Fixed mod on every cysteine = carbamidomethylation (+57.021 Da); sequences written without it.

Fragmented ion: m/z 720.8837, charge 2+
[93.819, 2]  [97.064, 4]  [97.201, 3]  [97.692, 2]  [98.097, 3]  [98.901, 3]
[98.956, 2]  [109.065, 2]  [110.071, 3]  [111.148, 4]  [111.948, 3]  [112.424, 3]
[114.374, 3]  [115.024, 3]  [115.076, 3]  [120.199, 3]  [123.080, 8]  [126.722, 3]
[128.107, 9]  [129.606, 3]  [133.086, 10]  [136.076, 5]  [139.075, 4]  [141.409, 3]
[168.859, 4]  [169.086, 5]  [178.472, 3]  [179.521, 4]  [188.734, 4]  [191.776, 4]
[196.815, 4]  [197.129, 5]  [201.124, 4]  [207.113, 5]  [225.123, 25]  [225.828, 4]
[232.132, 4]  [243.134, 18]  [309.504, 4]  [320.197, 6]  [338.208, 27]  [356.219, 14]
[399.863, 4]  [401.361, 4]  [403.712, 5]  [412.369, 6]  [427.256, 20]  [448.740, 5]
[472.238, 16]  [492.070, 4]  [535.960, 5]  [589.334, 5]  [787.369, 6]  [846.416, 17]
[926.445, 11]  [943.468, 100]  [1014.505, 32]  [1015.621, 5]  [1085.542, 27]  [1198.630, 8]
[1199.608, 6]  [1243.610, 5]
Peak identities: 1014.505 y8, 1085.542 y9, 1198.630 y10, 243.134 b2, 356.219 b3, 427.256 b4, 225.123 b2-H2O, 338.208 b3-H2O, 136.076 Imm-Y
Peptide matches: {"EIIANQAIMYFK": "good"}
PTMs: none | Chemical formula: C67H105N15O18S | Mass error: +3.2 ppm | Intensity explained: 33% | Bond coverage: 3 of 11 | Neutral mass: 1439.753 Da

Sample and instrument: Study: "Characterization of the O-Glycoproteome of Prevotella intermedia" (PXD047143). Species of origin: Prevotella intermedia ATCC 25611 = DSM 20706. Conditions of this sample: strain: ATCC 25611. Proteins were proteolysed with trypsin. Mass spectrometer used: Orbitrap Fusion Lumos.